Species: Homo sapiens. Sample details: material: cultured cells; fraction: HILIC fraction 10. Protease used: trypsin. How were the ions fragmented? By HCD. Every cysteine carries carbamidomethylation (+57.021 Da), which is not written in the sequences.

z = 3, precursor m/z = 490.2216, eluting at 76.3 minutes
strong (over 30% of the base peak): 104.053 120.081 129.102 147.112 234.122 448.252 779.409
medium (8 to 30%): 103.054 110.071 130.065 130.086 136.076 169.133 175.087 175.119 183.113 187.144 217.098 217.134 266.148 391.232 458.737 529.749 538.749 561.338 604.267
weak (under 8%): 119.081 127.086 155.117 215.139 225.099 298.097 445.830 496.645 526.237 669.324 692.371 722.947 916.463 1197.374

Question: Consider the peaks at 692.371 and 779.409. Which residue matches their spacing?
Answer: Gap: 87.038 | Match: serine (S) | Residue mass: 87.032

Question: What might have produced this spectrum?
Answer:
1) NFMCHSMLGPFK (99%)

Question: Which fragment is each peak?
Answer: M immonium (104.053), H immonium (110.071), F immonium (120.081), y1-H2O (129.102), y1-NH3 (130.086), y1 (147.112), int. HS (225.099), a2 (234.122), int. CH (298.097), y3 (391.232), y4 (448.252), y8++ (458.737), y9-H2O++ (529.749), y9++ (538.749), y5 (561.338), y10++ (604.267), y6 (692.371), y7 (779.409), y8 (916.463)